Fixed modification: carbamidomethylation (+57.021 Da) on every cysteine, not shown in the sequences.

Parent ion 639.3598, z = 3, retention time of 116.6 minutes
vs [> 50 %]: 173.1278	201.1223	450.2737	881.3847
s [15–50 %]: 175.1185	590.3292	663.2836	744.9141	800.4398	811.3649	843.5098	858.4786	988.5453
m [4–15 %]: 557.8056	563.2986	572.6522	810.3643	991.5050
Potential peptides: {"SIVQHLIHGELVTKGER": "probable, 90%"}
Mods: none
Elemental formula: C84H142N26O25
Mass error: -3.3 ppm
Share of listed intensity explained: 62%
Backbone bonds with an ion: 7 of 16
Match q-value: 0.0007
Source protein: methylmalonate-semialdehyde dehydrogenase (CoA acylating) (mmsA-I, Q88Q97)
Protein positions: 2-18
Residues the ladder does not order: S1-I2, V3-Q4, H5-I7, G9-E10, L11-V12, T13-E16
Explained peaks:
mz,ion
173.13,a2
175.12,y1
201.12,b2
557.81,b10^2+
563.30,y10^2+
572.65,y15^3+
590.33,y5
744.91,y13^2+
800.44,y14-NH3^2+
858.48,y15^2+
988.55,y9

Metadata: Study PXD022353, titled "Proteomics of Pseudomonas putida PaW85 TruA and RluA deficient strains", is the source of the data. The sample under study is from Pseudomonas putida KT2440. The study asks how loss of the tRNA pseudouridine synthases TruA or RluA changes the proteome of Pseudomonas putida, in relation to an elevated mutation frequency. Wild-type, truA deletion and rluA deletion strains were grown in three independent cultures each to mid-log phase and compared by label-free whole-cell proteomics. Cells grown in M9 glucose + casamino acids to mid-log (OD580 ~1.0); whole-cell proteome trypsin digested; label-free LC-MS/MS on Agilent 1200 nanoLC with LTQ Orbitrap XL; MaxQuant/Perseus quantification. Sample conditions: strain: PaW85 (KT2440 isogenic); material: whole cells; genotype: rluA deletion; medium: M9 glucose + casamino acids; time: mid-log phase. Digestion was done with trypsin. Which instrument? LTQ Orbitrap XL.